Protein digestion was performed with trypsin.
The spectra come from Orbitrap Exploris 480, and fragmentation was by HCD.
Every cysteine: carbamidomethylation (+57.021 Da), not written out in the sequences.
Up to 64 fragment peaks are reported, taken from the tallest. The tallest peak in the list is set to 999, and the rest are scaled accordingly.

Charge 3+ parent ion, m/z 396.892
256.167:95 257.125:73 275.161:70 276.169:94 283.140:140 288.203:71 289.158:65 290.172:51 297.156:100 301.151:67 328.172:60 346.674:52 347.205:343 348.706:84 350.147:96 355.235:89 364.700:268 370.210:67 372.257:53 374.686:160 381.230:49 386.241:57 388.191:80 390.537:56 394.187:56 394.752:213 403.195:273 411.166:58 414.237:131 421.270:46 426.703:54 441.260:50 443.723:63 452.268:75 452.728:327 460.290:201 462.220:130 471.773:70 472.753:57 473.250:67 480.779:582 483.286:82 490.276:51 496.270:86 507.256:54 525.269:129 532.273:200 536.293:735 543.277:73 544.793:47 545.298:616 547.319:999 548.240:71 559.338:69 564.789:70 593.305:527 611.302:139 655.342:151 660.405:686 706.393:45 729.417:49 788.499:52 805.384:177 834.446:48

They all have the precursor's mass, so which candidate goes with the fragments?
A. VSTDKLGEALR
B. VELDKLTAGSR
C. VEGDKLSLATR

Result: C, VEGDKLSLATR. b and y ions with a match: 2 for A, 2 for B and 10 for C.

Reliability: confident, 99%
Fragment annotation:
y2: 276.17
internal-GDK: 301.15
y3: 347.21
y7-17(2+): 386.24
y7(2+): 394.75
internal-GDKL: 414.24
y8(2+): 452.27
y4: 460.29
y9-18(2+): 471.77
y9(2+): 480.78
y10-18(2+): 536.29
y10(2+): 545.30
y5: 547.32
y6: 660.41
y7: 788.50